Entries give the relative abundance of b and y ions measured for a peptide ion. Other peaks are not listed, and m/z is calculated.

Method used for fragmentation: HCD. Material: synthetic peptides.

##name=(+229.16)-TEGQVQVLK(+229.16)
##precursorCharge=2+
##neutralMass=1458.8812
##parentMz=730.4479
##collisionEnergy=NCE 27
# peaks
331.218 33 = b(1)
376.276 100 = y(1)
460.260 67 = b(2)
489.360 67 = y(2)
645.341 33 = b(4)
716.487 67 = y(4)
744.409 67 = b(5)
//

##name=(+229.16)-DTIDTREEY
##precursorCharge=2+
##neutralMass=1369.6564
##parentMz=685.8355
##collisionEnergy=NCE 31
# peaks
182.081 3 = y(1)
345.197 9 = b(1)
446.245 5 = b(2)
466.256 5 = b(6)++
530.777 3 = b(7)++
559.329 7 = b(3)
595.299 9 = b(8)++
674.356 100 = b(4)
697.315 92 = y(5)
775.404 3 = b(5)
812.342 2 = y(6)
925.426 2 = y(7)
1026.474 9 = y(8)
//

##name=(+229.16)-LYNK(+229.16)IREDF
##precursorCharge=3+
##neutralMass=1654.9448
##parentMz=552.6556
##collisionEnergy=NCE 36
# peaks
166.086 20 = y(1)
281.113 8 = y(2)
343.254 28 = b(1)
489.313 100 = b(4)++
506.318 27 = b(2)
545.855 45 = b(5)++
566.257 8 = y(4)
575.825 6 = y(7)++
620.361 14 = b(3)
657.356 30 = y(8)++
679.341 7 = y(5)
1150.642 4 = y(7)
1313.705 6 = y(8)
//

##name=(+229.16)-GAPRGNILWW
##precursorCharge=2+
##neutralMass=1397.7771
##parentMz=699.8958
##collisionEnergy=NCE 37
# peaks
205.097 15 = y(1)
287.192 8 = b(1)
334.706 2 = b(5)++
358.229 22 = b(2)
391.176 26 = y(2)
391.727 23 = b(6)++
448.269 36 = b(7)++
504.811 100 = b(8)++
521.285 3 = y(8)++
597.851 76 = b(9)++
611.383 5 = b(4)
668.404 3 = b(5)
782.447 6 = b(6)
895.531 20 = b(7)
1008.615 45 = b(8)
1041.563 9 = y(8)
1194.694 8 = b(9)
//

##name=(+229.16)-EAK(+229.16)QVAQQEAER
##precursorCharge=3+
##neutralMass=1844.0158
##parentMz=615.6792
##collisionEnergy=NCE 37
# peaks
175.119 100 = y(1)
304.162 5 = y(2)
359.213 27 = b(1)
375.199 37 = y(3)
394.258 20 = b(3)++
430.250 14 = b(2)
458.287 58 = b(4)++
504.241 11 = y(4)
507.821 72 = b(5)++
543.340 64 = b(6)++
607.369 70 = b(7)++
632.300 21 = y(5)
671.398 51 = b(8)++
708.394 15 = y(10)++
735.919 89 = b(9)++
743.912 53 = y(11)++
760.358 21 = y(6)
771.438 32 = b(10)++
831.396 69 = y(7)
835.959 64 = b(11)++
915.566 5 = b(4)
930.464 28 = y(8)
1014.635 5 = b(5)
1058.522 27 = y(9)
1085.672 4 = b(6)
//

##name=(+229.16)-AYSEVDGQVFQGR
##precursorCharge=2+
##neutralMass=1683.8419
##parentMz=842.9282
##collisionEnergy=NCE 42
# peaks
175.119 35 = y(1)
232.140 13 = y(2)
301.207 65 = b(1)
360.199 10 = y(3)
464.271 30 = b(2)
507.267 12 = y(4)
551.303 24 = b(3)
606.336 7 = y(5)
680.345 65 = b(4)
734.394 4 = y(6)
779.414 20 = b(5)
791.416 100 = y(7)
894.441 33 = b(6)
906.443 7 = y(8)
951.462 15 = b(7)
1005.511 7 = y(9)
1079.521 19 = b(8)
1134.554 4 = y(10)
1178.589 3 = b(9)
1221.586 6 = y(11)
1384.649 5 = y(12)
1510.738 3 = b(12)
//

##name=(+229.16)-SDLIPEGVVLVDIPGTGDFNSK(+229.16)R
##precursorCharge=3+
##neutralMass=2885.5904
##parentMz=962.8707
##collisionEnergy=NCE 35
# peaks
175.119 8 = y(1)
317.202 6 = b(1)
432.229 23 = b(2)
440.764 17 = y(5)++
545.313 38 = b(3)
654.349 40 = y(10)++
658.397 100 = b(4)
710.891 31 = y(11)++
817.939 3 = y(13)++
874.481 6 = y(14)++
880.520 12 = y(5)
884.493 11 = b(6)
941.514 37 = b(7)
1040.583 32 = b(8)
1052.569 5 = y(7)
1115.107 6 = y(19)++
1139.651 15 = b(9)
1153.616 5 = y(8)
1210.638 9 = y(9)
1252.735 5 = b(10)
1307.691 82 = y(10)
1420.775 9 = y(11)
1466.830 9 = b(12)
1535.802 9 = y(12)
1634.870 5 = y(13)
1747.954 3 = y(14)
//

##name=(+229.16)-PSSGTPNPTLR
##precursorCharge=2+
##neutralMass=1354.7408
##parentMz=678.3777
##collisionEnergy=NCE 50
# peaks
175.119 100 = y(1)
288.203 10 = y(2)
414.255 14 = b(2)
486.303 14 = y(4)
501.287 12 = b(3)
558.308 27 = b(4)
659.356 25 = b(5)
697.399 10 = y(6)
870.452 11 = b(7)
//

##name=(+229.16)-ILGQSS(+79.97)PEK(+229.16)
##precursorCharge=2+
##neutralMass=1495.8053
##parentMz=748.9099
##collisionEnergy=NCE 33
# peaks
343.254 52 = b(1)
376.276 39 = y(1)
456.338 31 = b(2)
505.318 3 = y(2)
513.360 11 = b(3)
602.371 100 = y(3)
641.418 21 = b(4)
728.450 10 = b(5)
769.369 1 = y(4)
856.401 2 = y(5)
895.449 2 = b(6)
1041.482 3 = y(7)
1121.544 3 = b(8)
1154.566 3 = y(8)
//

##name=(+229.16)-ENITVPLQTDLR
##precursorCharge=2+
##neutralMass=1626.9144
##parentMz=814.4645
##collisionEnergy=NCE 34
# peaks
175.119 18 = y(1)
288.203 100 = y(2)
359.213 16 = b(1)
403.230 4 = y(3)
473.256 14 = b(2)
504.278 3 = y(4)
586.340 13 = b(3)
687.387 31 = b(4)
786.456 63 = b(5)
842.473 24 = y(7)
941.541 6 = y(8)
996.593 5 = b(7)
1042.589 12 = y(9)
1155.673 4 = y(10)
1269.716 8 = y(11)
1340.726 13 = b(10)
1453.810 4 = b(11)
//